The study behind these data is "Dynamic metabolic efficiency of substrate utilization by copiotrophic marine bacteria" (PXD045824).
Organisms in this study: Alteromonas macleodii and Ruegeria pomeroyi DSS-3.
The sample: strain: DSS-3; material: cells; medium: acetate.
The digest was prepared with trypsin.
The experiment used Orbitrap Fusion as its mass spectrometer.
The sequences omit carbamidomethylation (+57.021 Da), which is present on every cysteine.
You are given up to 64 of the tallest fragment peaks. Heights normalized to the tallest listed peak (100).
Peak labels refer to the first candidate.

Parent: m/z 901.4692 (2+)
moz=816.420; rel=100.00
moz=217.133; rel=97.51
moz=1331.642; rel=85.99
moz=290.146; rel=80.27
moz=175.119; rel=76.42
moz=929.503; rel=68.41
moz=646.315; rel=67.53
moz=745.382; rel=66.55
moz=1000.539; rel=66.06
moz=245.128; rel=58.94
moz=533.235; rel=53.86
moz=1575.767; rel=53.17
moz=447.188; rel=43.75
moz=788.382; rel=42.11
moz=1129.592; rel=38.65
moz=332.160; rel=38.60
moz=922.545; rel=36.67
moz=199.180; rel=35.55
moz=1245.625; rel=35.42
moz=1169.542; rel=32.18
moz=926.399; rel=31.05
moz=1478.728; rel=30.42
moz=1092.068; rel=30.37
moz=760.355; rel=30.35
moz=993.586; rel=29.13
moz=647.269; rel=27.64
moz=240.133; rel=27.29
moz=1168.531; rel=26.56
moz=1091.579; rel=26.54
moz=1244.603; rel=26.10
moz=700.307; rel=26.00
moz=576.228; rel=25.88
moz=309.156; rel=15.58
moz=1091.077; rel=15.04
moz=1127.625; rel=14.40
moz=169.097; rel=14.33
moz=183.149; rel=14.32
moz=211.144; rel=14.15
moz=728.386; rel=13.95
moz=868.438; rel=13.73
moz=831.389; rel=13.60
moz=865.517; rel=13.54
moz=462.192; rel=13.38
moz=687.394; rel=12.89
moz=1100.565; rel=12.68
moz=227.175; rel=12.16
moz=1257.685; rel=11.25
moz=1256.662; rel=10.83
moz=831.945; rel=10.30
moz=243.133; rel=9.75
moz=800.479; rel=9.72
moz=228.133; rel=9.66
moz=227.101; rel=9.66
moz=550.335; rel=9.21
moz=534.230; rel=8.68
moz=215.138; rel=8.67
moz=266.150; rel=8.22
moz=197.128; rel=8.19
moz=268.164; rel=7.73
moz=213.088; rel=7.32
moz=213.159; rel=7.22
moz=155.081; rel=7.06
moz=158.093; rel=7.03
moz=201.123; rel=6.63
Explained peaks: y1 = 175.119, y2 = 290.146, y4 = 462.192, y5 = 533.235, y6 = 646.315, y7 = 745.382, y8 = 816.420, y9 = 929.503, y10 = 1000.539, y11 = 1129.592, y12 = 1244.603, y13 = 1331.642, y14 = 1478.728, y15 = 1575.767, y15 2+ = 788.382, b2 = 227.175, y1-NH3 = 158.093, a2 = 199.180, internal LP-CO = 183.149, internal LP = 211.144, internal VL = 213.159, internal PF-CO = 217.133, internal PF = 245.128, internal PFS = 332.160, internal PFSD = 447.188, internal PFSDE = 576.228, internal PFSDEA = 647.269
Interpretation: LLPFSDEALAVLAGDDR
P(correct): 0.99
Chemical formula: C80H128N20O27
Monoisotopic mass: 1800.9258 Da
Error: -1.1 ppm
Bonds covered: 14 of 16
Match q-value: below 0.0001
Protein's organism: Ruegeria pomeroyi
Measured neutral mass: 1800.924 Da
Stretches of unproven order: G14-D15